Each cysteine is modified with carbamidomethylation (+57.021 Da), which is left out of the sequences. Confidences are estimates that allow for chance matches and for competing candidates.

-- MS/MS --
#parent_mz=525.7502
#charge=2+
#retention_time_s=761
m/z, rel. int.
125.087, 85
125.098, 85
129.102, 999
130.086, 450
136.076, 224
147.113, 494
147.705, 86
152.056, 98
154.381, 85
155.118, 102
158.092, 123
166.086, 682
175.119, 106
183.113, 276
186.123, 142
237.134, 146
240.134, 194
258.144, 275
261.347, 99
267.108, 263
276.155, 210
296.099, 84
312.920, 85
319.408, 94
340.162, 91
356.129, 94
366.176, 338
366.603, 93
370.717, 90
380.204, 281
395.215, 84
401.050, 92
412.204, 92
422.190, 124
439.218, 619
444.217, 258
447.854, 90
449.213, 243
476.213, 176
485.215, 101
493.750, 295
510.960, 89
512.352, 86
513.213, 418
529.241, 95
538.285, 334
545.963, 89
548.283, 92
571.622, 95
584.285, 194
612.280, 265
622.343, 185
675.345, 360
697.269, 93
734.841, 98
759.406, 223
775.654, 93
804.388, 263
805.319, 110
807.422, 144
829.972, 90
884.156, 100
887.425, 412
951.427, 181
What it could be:
#1 VM(ox)EHVYEK (99%)
Chemical formula: C46H71N11O15S; Monoisotopic mass: 1049.4852 Da; Mass error: +0.6 ppm; Share of listed intensity explained: 60%; Bonds covered: 7 of 7; Taxon: Homo sapiens; Precursor neutral mass: 1049.486 Da; Order not fixed by the main ion series: none
Marked peaks:
- y1-H2O, 129.102
- y1-NH3, 130.086
- Y immonium, 136.076
- y1, 147.113
- b2-CH4SO, 183.113
- y2-H2O, 258.144
- y2, 276.155
- internal-EHV, 366.176
- y3-NH3, 422.190
- y3, 439.218
- y7-CH4SO++, 444.217
- b4-CH4SO, 449.213
- y7++, 476.213
- a4, 485.215
- precursor-CH4SO++, 493.750
- b4, 513.213
- internal-EHVY, 529.241
- y4, 538.285
- b5-CH4SO, 548.283
- a5, 584.285
- b5, 612.280
- y5, 675.345
- y6, 804.388
- y7-CH4SO, 887.425
- y7, 951.427

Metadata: Sample from Homo sapiens. Recorded for this sample: clinical group: histologically normal; time: fetal; material: ovary; extract: basic reversed-phase peptide fractionation; method: basic reversed-phase fractionation, LTQ Orbitrap Elite; fraction: 14. Protease for the digest: trypsin. The spectra were recorded with HCD fragmentation.